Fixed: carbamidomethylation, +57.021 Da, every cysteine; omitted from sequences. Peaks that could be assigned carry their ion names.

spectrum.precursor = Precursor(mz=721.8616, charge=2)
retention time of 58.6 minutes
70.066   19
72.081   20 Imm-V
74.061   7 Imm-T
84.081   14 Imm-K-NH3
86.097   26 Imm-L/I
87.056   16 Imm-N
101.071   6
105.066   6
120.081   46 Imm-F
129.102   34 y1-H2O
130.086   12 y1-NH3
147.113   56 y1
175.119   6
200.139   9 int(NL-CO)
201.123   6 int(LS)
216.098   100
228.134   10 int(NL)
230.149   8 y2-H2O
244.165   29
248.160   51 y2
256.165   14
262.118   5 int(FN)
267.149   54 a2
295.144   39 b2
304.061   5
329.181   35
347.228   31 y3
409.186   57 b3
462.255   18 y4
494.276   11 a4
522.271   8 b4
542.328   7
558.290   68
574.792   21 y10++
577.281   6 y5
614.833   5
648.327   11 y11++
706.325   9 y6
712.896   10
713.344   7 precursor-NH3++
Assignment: FFNLSKEDDVTK - 0.99
Mods: none | Molecular formula: C65H99N15O22 | Monoisotopic mass: 1441.7089 Da | Explained intensity: 65% | Bond coverage: 10 of 11 | Taxon: Cryptococcus neoformans | Measured neutral mass: 1441.709 Da | Residues whose order the peaks leave open: S5-K6

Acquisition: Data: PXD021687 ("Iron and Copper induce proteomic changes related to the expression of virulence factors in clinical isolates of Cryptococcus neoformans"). Taxon: Cryptococcus neoformans VNI. Conditions of this sample: strain: clinical isolate 2807 (VNI); material: cytoplasmic protein extract of yeast cells; medium: minimal medium. Digestion: trypsin. The mass spectrometer used for acquisition was Q Exactive HF.